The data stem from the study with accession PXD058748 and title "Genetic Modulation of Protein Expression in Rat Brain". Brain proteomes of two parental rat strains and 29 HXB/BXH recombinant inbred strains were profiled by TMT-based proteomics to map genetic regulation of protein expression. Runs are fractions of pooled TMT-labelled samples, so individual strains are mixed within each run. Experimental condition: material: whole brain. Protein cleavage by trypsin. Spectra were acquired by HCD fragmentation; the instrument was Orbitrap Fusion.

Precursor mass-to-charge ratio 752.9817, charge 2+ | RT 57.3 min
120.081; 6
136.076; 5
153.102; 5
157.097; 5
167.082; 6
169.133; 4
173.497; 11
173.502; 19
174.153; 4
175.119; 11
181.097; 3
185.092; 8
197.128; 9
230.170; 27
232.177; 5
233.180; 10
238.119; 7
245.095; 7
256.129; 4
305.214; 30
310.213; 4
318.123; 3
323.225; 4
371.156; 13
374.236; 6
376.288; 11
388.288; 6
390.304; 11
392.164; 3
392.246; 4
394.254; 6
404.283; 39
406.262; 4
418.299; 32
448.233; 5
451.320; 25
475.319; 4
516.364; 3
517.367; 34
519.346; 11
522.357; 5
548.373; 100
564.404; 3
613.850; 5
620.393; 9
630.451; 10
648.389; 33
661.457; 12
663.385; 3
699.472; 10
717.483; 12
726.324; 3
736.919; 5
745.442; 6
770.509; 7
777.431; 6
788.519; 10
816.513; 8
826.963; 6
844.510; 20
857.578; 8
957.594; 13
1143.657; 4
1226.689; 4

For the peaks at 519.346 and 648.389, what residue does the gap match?
Observed difference: 129.043. Matching residue: glutamate (E). Residue mass: 129.043.

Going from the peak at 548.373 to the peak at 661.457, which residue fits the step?
The gap amounts to 113.084; the matching residue is leucine or isoleucine (L/I) at residue mass 113.084.

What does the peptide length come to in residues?
Its length is 8 residues.

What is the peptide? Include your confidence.
(tmtpro)-LTEPVIPK(tmtpro)
Confidence: near certain, 99%
Other candidates: none found

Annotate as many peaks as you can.
intact tag 305.214, internal PVI 310.213, a_1 390.304, b_1 418.299, y_1 451.320, b_2 519.346, y_2 548.373, a_3 620.393, b_3 648.389, y_3 661.457, b_4 745.442, a_5 816.513, b_5 844.510, y_5 857.578, b_6 957.594

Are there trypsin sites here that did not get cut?
Zero missed sites.

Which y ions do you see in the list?
y1, y2, y3 and y5.

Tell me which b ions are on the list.
b1, b2, b3, b4, b5 and b6.

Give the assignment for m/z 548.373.
m/z 548.373 = y_2; the last 2 residues (PK), charge 1+.